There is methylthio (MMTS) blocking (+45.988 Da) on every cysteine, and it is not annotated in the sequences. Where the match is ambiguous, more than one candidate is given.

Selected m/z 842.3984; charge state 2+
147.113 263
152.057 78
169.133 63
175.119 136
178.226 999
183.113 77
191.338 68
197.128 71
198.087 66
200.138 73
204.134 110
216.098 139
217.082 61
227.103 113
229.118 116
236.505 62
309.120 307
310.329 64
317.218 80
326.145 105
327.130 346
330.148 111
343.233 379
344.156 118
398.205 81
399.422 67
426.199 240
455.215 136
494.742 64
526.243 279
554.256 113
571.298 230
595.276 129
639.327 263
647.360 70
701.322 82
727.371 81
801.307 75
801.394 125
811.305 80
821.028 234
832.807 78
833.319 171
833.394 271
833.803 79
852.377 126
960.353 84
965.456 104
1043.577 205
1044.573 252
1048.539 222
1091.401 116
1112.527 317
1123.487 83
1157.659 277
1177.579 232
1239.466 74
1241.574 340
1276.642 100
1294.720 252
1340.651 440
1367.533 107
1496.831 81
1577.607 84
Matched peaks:
mz,ion
147.113,y1 +K
595.276,y5
852.377,y7 +EQ
965.456,y8 +L
1112.527,y9 +F
1241.574,y10 +E
1340.651,y11 +V
216.098,b2 +QS
344.156,b3 +Q
1177.579,y10-CH4SO
1276.642,y11-CH4SO
198.087,b2-H2O
326.145,b3-H2O
327.130,b3-NH3
426.199,b4-NH3
554.256,b5-H2O
701.322,b6-H2O
833.394,parent-H2O(2+)
Ranking:
- QSQVEFLEQSM(+15.99)VDK (very high, 99%)
Modified residues: oxidation on M11
Molecular formula: C71H114N18O27S
Theoretical neutral mass: 1682.7822 Da
Mass error: +0.1 ppm
Neutral mass: 1682.782 Da

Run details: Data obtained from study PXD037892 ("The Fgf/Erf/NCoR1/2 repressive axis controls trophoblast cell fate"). The sample is from Mus musculus. Sample details: strain: TSGFP trophoblast stem cell line; material: trophoblast stem cells; genotype: Tbl1x-3xFlag overexpression; treatment: PD0325901; dose: 3 µM; extract: anti-FLAG co-immunoprecipitation of nuclear extract, on-bead digest; method: Orbitrap Fusion Lumos. Proteins were subjected to digestion with trypsin. Fragment ions were generated by HCD.